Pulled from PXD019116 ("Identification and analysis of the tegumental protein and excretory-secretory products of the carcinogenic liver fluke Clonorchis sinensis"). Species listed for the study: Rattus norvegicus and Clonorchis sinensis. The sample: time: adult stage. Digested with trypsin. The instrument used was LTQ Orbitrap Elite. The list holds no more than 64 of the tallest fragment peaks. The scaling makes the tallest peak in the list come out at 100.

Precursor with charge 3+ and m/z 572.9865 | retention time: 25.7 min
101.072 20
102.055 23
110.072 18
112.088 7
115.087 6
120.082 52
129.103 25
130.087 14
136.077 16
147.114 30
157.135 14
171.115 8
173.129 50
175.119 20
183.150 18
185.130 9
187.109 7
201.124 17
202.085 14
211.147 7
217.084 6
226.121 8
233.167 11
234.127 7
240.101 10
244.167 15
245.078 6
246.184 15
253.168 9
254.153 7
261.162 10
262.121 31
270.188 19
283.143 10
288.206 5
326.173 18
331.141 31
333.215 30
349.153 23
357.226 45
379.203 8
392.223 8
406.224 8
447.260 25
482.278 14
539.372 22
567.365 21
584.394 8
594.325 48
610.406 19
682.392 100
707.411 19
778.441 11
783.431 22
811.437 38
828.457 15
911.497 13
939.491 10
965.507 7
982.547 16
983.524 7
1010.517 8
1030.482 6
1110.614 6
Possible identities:
- SLRPLDEQAIFNSVK - near certain, 99%
Modified residues: none
Calculated monoisotopic mass: 1715.9206 Da
Mass error: +9.9 ppm
Cleavages seen: 12 of 14
Observed mass: 1715.938 Da
Residues the ladder does not order: S1-L2, P4-L5
Assigned peaks: 101.07: imm(Q), 102.06: imm(E), 112.09: imm(R-17), 120.08: imm(F), 129.10: y(1)-18, 130.09: y(1)-17, 147.11: y(1), 157.14: AI-28 internal, 173.13: a(2), 183.15: PL-28 internal, 185.13: AI internal, 187.11: SV internal, 201.12: b(2), 202.09: NS internal, 211.15: PL internal, 217.08: DE-28 internal, 233.17: IF-28 internal, 234.13: FN-28 internal, 245.08: DE internal, 246.18: y(2), 261.16: IF internal, 262.12: FN internal, 326.17: PLD internal, 331.14: FNS-18 internal, 333.22: y(3), 349.15: FNS internal, 357.23: b(3), 406.22: b(7)^2, 447.26: y(4), 482.28: RPLD internal, 539.37: a(5), 567.37: b(5), 594.33: y(5), 682.39: b(6), 707.41: y(6), 778.44: y(7), 811.44: b(7), 911.50: a(8), 939.49: b(8), 1010.52: b(9)